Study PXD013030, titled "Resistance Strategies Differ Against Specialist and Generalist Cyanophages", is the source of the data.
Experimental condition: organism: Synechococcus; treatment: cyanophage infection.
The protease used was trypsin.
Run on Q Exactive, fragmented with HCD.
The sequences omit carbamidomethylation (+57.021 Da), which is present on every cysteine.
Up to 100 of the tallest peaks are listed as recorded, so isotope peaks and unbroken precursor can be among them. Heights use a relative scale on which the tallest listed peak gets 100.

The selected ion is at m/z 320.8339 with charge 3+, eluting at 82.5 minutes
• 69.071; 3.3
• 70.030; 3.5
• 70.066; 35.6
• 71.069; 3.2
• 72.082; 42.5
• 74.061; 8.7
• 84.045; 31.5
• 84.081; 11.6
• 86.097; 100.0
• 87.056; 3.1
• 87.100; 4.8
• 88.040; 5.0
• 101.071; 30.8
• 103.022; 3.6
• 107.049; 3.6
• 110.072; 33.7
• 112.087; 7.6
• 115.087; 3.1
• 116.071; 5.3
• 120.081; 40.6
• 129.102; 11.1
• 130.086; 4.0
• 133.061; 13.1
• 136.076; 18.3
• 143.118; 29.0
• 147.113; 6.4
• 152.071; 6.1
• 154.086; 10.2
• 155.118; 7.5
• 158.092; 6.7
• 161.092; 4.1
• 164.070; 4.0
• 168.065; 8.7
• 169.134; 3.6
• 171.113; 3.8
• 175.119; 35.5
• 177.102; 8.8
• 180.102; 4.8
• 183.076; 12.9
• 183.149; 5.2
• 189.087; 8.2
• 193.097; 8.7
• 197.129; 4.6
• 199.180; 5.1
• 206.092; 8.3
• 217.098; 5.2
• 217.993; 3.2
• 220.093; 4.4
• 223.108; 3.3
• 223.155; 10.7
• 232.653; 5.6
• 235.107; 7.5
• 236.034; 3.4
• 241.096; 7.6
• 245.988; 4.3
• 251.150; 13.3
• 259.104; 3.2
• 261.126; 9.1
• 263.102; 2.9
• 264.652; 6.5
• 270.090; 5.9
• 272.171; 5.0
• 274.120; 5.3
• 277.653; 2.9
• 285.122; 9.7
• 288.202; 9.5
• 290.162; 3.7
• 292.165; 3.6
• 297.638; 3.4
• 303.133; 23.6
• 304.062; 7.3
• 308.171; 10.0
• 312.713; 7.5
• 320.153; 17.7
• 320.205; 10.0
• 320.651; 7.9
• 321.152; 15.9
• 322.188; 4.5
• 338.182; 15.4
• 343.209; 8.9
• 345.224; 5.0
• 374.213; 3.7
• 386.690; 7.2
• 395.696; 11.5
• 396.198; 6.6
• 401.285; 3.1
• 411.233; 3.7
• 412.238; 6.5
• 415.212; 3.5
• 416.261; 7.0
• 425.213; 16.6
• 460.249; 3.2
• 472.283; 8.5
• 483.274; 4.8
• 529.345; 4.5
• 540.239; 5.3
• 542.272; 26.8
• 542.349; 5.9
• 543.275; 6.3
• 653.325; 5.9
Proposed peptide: GLHLDSYR 0.99
Molecular formula: C42H65N13O13; Calculated mass: 959.4825 Da; Mass error: -2.7 ppm; Cleavages seen: 6 of 7; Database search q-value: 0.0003; Measured neutral mass: 959.480 Da
Matched peaks:
- 175.119: y1
- 338.182: y2
- 425.213: y3
- 540.239: y4
- 653.325: y5
- 395.696: y6++
- 171.113: b2
- 308.171: b3
- 158.092: y1-NH3
- 386.690: y6-H2O++
- 290.162: b3-H2O
- 143.118: a2
- 86.097: L/I immonium
- 88.040: D immonium
- 110.072: H immonium
- 112.087: R-NH3 immonium
- 136.076: Y immonium
- 87.100: L/I immonium iso1
- 396.198: y6++ iso1